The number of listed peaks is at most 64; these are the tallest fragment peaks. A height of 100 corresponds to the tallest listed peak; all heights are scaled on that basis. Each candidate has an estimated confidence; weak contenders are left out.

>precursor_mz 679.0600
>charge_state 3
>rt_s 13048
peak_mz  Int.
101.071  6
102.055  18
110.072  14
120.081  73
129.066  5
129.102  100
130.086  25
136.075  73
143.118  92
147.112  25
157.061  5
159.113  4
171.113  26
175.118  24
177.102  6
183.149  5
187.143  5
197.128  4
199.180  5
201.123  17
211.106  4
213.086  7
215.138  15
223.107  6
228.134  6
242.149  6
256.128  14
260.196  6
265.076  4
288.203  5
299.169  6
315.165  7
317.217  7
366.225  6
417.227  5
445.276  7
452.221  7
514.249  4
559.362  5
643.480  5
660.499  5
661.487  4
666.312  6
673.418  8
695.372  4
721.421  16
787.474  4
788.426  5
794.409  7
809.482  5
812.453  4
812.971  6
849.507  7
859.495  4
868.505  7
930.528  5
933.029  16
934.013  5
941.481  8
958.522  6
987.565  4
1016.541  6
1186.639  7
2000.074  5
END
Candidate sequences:
1. GLELFRLELDKYIQGLK (confidence 0.99)
Formula: C95H155N23O26
Precursor error: +3.3 ppm
Intensity explained: 66%
Source protein: Protein Njmu-R1 (C17orf75, Q9HAS0)
Protein positions: 161-177
Interpreted peaks: 147.11 is y1, 260.20 is y2, 317.22 is y3, 159.11 is y3²⁺, 445.28 is y4, 721.42 is y6, 849.51 is y7, 868.51 is y14²⁺, 933.03 is y15²⁺, 171.11 is b2, 958.52 is b8, 1186.64 is b10, 129.10 is y1-H2O, 130.09 is y1-NH3, 859.50 is y14-H2O²⁺, 812.45 is b7-NH3, 143.12 is a2, 242.15 is internal-IQ, 299.17 is internal-IQG, 101.07 is immonium Q, 102.06 is immonium E, 120.08 is immonium F, 136.08 is immonium Y

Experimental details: Species sampled: Homo sapiens. Conditions of this sample: strain: HUVEC (primary human umbilical vein endothelial cells); material: endothelial cells; treatment: interleukin 1-beta; extract: nuclear protein fraction; method: label-free DDA, Q Exactive. Protease: trypsin. Fragmentation technique: HCD.